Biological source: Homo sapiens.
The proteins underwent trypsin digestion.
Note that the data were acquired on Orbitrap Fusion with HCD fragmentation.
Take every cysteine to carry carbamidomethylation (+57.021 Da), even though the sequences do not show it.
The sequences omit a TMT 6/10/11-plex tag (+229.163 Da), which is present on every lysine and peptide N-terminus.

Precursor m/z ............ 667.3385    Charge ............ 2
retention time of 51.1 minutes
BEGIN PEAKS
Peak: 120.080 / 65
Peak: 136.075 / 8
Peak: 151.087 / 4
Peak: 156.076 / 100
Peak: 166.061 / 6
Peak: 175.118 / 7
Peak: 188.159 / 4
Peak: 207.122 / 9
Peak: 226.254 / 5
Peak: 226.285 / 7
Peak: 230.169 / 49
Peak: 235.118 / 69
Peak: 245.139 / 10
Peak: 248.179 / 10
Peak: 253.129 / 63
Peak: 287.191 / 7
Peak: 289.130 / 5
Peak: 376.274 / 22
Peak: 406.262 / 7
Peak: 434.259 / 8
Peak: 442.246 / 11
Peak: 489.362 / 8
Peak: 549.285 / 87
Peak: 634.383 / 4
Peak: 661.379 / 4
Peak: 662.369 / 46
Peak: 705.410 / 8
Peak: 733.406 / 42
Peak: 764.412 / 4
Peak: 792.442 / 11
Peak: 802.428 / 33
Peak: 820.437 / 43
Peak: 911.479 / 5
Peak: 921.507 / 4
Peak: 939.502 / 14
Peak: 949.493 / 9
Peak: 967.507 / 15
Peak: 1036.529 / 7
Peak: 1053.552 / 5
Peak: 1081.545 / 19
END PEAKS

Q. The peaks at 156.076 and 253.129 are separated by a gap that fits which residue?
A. The observed gap, 97.053, agrees with the residue mass of proline (P), 97.053.

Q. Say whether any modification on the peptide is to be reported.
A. No, none.

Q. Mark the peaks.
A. 120.080 (Imm-F); 156.076 (y1); 230.169 (intact tag); 235.118 (y2-H2O); 253.129 (y2); 287.191 (b1); 406.262 (a2); 434.259 (b2); 549.285 (b3); 662.369 (b4); 705.410 (a5); 733.406 (b5); 792.442 (a6); 802.428 (b6-H2O); 820.437 (b6); 949.493 (b7-H2O); 967.507 (b7); 1053.552 (a8); 1081.545 (b8)

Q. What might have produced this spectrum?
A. GFDLASFNPH 99%

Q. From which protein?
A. Serum paraoxonase/arylesterase 2 (PON2, Q15165), residues 105 to 114.

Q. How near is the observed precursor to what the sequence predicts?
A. Taking 667.3405 as the calculated m/z, the error equals -3.1 ppm.

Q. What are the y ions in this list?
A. y1 and y2.